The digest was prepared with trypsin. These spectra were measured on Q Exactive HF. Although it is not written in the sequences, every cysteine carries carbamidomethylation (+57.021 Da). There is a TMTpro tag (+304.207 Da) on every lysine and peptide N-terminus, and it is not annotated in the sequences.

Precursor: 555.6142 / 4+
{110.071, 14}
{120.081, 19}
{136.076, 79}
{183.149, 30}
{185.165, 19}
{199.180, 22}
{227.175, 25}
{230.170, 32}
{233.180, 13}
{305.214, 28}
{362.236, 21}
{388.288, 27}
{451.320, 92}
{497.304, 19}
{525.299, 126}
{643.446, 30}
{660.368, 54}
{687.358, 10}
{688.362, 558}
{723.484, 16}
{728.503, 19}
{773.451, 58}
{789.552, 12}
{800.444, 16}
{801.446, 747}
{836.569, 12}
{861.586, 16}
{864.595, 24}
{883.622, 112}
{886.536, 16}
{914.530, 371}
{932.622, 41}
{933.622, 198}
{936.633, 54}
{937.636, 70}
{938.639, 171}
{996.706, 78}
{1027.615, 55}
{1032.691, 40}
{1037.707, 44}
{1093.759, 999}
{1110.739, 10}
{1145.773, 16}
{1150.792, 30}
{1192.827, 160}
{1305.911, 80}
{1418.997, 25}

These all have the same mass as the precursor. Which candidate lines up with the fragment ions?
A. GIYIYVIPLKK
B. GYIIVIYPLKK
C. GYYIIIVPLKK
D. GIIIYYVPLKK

GYYIIIVPLKK, choice C. b and y ions matched to peaks: 7 for A, 6 for B, 13 for C and 7 for D.

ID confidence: 99%
Fragment annotation:
imm. Y	136.076
int II-CO	199.180
int II	227.175
whole tag	305.214
b1	362.236
y1	451.320
a2	497.304
b2	525.299
int PLK	643.446
a3	660.368
b3	688.362
a4	773.451
b4	801.446
y2	883.622
a5	886.536
b5	914.530
y3	996.706
b6	1027.615
y4	1093.759
y5	1192.827
y6	1305.911
y7	1418.997